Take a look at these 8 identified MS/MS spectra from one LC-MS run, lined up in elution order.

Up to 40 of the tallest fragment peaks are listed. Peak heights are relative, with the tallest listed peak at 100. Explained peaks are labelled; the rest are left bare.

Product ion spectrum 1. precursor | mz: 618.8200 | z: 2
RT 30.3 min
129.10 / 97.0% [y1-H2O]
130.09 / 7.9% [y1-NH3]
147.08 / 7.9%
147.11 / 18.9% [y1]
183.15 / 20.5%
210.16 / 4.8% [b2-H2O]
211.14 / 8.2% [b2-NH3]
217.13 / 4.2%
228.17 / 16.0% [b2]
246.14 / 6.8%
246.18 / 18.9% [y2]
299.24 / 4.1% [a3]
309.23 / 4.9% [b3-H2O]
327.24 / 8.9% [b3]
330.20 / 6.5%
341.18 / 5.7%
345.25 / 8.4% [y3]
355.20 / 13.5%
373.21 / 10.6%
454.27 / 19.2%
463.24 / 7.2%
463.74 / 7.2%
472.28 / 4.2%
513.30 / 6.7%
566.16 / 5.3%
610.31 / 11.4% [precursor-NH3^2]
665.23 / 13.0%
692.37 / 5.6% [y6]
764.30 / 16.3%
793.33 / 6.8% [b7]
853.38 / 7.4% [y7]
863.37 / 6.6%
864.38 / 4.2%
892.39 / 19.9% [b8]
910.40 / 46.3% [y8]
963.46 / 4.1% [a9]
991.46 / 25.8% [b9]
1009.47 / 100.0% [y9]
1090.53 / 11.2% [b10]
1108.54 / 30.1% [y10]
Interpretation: KVVGC[+58.0055]SC[+58.0055]VVVK
Confidence: high, 90%
Runners-up: n/a
From protein: Small ribosomal subunit protein eS12 (Rps12, P63323)

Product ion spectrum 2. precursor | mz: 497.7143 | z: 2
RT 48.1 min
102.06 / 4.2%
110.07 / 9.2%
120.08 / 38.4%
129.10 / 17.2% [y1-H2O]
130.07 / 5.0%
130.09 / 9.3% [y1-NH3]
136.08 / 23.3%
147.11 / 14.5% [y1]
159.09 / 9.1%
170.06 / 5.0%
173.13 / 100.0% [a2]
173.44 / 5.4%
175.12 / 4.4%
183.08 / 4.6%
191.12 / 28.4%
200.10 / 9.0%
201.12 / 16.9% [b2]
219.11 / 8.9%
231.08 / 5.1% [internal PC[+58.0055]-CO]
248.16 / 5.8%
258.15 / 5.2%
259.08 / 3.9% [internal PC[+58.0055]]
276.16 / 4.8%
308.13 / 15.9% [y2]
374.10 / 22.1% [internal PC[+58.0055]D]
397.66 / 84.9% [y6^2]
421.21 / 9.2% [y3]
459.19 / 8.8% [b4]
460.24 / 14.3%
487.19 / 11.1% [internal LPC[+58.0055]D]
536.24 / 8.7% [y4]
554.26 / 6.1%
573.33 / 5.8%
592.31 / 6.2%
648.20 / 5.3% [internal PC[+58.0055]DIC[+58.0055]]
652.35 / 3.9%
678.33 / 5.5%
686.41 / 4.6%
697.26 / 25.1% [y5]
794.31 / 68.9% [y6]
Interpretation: SLPC[+58.0055]DIC[+58.0055]K
Confidence: high, 90%
Runners-up: n/a
From protein: Prosaposin (Psap, Q61207)

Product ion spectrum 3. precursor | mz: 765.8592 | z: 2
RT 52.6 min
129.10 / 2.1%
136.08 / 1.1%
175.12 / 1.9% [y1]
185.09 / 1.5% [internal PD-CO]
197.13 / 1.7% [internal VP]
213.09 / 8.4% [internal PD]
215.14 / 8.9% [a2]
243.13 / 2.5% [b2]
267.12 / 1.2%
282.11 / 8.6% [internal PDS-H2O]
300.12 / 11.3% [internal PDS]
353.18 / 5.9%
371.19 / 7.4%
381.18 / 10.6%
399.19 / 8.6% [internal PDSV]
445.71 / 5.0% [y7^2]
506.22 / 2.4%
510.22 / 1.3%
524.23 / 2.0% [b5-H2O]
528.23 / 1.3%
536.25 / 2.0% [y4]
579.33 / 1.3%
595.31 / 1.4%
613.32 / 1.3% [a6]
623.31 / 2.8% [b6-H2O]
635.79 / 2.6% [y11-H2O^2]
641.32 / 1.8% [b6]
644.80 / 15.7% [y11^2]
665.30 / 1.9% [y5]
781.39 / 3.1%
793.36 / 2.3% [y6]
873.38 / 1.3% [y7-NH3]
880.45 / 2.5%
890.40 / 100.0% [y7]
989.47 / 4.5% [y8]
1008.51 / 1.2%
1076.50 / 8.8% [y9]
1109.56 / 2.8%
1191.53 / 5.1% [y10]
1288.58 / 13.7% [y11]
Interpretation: ELPDSVPQEC[+58.0055]TVR
Confidence: high, 90%
Runners-up: n/a
From protein: Myoferlin (Myof, Q69ZN7)

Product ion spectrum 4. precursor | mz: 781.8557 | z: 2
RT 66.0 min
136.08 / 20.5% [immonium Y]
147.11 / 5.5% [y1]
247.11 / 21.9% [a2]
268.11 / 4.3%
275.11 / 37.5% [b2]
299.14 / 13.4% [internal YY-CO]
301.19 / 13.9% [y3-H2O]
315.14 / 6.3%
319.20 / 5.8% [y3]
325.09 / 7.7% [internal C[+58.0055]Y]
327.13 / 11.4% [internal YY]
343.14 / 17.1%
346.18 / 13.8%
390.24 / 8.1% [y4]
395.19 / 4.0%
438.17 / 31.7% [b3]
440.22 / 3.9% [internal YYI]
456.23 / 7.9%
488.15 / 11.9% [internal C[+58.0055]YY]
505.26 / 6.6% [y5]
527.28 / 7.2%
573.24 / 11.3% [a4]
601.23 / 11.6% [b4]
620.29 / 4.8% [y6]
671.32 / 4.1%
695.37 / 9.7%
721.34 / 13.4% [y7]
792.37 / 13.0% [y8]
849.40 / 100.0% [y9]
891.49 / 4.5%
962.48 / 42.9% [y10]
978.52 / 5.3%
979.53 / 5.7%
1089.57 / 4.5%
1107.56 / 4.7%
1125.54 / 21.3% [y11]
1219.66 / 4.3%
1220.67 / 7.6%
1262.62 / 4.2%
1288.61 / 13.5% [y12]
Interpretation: LC[+58.0055]YYIGATDDAATK
Confidence: high, 90%
Runners-up: n/a
From protein: Mesencephalic astrocyte-derived neurotrophic factor (Manf, Q9CXI5)

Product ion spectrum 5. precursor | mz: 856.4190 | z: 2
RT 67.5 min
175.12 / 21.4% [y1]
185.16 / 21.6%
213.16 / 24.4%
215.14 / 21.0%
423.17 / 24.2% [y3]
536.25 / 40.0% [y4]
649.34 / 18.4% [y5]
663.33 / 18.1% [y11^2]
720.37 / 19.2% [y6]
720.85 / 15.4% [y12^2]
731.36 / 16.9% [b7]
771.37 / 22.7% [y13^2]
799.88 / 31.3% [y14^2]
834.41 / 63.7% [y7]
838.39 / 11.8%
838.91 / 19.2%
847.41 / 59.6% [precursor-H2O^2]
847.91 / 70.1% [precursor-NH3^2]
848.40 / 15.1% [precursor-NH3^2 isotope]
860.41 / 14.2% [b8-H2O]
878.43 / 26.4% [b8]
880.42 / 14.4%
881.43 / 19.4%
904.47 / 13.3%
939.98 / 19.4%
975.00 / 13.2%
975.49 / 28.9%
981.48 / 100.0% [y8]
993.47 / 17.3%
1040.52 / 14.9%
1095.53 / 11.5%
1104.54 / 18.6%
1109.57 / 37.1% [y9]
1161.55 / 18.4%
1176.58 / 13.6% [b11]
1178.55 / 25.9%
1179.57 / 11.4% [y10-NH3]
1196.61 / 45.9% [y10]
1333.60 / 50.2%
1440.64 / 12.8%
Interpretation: LGTDESKFNAILC[+58.0055]SR
Confidence: high, 90%
Runners-up: n/a
From protein: Annexin A11 (Anxa11, P97384)

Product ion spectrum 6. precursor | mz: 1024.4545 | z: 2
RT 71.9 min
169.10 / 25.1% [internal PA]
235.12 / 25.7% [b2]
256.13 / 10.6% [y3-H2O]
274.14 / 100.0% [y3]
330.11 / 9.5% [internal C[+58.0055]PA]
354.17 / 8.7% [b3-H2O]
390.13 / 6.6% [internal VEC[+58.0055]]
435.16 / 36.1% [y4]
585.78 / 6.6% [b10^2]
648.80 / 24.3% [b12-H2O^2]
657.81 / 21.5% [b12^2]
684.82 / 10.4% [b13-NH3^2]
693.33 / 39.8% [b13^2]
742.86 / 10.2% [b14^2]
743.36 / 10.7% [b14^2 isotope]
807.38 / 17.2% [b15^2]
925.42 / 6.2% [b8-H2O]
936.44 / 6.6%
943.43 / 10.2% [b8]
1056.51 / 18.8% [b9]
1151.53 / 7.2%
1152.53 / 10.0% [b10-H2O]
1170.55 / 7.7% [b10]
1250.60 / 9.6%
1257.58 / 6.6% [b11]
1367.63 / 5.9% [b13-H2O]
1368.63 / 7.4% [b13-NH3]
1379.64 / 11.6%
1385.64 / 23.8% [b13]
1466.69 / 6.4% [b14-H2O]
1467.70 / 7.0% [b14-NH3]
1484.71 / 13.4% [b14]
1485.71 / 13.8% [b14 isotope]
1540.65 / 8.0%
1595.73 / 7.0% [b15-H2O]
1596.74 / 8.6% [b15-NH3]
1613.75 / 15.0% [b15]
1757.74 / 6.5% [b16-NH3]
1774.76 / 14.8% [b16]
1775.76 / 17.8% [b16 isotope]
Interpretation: HPHDIIDDINSGAVEC[+58.0055]PAS
Confidence: high, 90%
Runners-up: n/a
From protein: Large ribosomal subunit protein uL11 (Rpl12, P35979)

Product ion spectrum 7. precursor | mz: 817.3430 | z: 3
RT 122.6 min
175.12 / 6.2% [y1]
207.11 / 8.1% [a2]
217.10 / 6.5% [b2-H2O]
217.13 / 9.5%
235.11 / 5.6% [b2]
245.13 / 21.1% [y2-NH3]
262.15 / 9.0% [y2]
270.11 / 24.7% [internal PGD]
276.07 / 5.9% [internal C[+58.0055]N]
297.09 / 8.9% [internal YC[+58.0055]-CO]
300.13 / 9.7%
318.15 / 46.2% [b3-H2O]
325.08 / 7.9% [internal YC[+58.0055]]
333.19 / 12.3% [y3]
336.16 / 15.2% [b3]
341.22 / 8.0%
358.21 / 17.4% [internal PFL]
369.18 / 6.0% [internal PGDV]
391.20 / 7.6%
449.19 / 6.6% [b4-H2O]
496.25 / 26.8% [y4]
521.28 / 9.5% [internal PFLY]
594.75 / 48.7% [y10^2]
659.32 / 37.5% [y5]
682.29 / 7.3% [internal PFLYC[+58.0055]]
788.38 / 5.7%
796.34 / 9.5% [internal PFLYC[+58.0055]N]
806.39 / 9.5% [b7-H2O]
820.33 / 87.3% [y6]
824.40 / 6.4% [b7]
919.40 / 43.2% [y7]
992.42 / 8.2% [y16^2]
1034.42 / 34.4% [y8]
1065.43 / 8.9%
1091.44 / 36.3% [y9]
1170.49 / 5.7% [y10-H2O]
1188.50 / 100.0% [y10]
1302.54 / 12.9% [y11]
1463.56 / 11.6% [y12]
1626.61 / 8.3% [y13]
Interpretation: FSTMPFLYC[+58.0055]NPGDVC[+58.0055]YYASR
Confidence: high, 90%
Runners-up: n/a
From protein: Collagen alpha-2(IV) chain (Col4a2, P08122)

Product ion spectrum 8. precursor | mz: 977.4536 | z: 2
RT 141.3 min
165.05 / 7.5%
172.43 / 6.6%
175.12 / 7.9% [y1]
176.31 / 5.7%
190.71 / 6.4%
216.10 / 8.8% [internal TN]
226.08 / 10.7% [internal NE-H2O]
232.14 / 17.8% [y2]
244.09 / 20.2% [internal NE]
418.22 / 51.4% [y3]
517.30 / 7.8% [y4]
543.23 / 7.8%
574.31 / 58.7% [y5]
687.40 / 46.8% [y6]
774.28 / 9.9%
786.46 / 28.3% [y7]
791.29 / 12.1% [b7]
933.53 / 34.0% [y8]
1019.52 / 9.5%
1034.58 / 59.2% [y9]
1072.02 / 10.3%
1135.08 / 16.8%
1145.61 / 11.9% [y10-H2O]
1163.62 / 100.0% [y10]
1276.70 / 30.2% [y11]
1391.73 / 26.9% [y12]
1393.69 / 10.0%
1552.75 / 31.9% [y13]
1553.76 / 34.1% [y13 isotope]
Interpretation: GTNEC[+58.0055]DIETFVLGVWGR
Confidence: high, 90%
Runners-up: n/a
From protein: Tubulointerstitial nephritis antigen-like (Tinagl1, Q99JR5)

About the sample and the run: Sample from Mus musculus. Extracellular vesicles were isolated from embryonic day 10.5 placentas of control mice and mice with a uterine-specific Nodal knockout. Proteomes of the vesicles were compared to see whether they reflect impaired placentation and midgestational pregnancy complications. EVs from digested placenta isolated by size exclusion chromatography; proteins stacked in SDS-PAGE gel band, reduced, alkylated, trypsin digested; nanoLC EASY-Spray C18, 3 h gradient, Orbitrap Fusion, HCD. The protein sample was treated with trypsin for digestion. Spectra from Orbitrap Fusion.